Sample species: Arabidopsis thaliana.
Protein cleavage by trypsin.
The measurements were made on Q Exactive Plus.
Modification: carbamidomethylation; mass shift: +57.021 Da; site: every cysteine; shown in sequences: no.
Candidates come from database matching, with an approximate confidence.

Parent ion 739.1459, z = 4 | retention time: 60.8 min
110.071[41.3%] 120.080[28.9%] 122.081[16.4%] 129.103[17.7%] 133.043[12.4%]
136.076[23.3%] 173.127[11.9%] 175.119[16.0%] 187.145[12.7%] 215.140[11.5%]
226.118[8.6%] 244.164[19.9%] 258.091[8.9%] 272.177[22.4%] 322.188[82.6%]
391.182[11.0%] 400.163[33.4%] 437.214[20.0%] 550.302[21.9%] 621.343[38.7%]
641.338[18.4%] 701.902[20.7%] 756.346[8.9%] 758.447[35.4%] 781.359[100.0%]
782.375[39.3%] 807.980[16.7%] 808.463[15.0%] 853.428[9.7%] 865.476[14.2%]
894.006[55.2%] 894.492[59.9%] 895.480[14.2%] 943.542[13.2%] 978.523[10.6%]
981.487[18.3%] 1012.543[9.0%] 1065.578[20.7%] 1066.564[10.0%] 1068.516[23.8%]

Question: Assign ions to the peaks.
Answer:
* 781.359 = y6
* 322.188 = y2
* 894.006 = b16++
* 110.071 = immonium H
* 621.343 = y5
* 758.447 = b13++
* 120.080 = immonium F
* 1068.516 = y9
* 136.076 = immonium Y
* 550.302 = y4
* 701.902 = b12++
* 437.214 = y3
* 981.487 = y8
* 807.980 = b14++
* 175.119 = y1
* 865.476 = b15++
* 943.542 = b17++
* 187.145 = a2
* 133.043 = immonium C(cam)
* 215.140 = b2
* 391.182 = y6++
* 978.523 = b18-NH3++

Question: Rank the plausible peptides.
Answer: TLLDHYKHPALLLVDGVSSICALDFR
Probability correct: 99%

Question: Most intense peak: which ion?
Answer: m/z 781.359 = y6; the last 6 residues (CALDFR), charge 1+.